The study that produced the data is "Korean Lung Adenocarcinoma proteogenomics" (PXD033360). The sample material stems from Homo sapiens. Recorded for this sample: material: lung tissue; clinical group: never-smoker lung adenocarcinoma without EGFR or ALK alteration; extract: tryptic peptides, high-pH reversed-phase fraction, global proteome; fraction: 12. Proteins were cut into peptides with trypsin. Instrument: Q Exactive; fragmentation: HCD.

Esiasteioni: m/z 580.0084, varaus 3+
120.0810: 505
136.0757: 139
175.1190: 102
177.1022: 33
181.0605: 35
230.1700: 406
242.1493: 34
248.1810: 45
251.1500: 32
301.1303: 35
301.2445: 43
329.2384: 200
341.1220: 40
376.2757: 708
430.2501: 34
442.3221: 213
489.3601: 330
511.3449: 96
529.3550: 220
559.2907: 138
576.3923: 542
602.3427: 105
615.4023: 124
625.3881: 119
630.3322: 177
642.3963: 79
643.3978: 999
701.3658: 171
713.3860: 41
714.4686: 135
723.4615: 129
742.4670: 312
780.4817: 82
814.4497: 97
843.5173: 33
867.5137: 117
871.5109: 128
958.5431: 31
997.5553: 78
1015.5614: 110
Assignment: (+229.16)-VLSNVESGFSLK(+229.16) [very high, 99%]
Monoisotopic mass: 1737.0078 Da
Error: -2.6 ppm
Cleavages seen: 11 of 11
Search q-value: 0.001
Protein match: Plasma kallikrein (KLKB1, P03952)
Protein positions: 181-192
Precursor neutral mass: 1737.003 Da
Stretches of unproven order: none
Identified fragments:
mz,ion
376.2757,y(1)
489.3601,y(2)
576.3923,y(3)
723.4615,y(4)
780.4817,y(5)
867.5137,y(6)
329.2384,b(1)
442.3221,b(2)
529.3550,b(3)
643.3978,b(4)
742.4670,b(5)
871.5109,b(6)
958.5431,b(7)
1015.5614,b(8)
511.3449,b(3)-H2O
625.3881,b(4)-H2O
997.5553,b(8)-H2O
301.2445,a(1)
615.4023,a(4)
714.4686,a(5)
843.5173,a(6)
120.0810,immonium F
230.1700,whole tag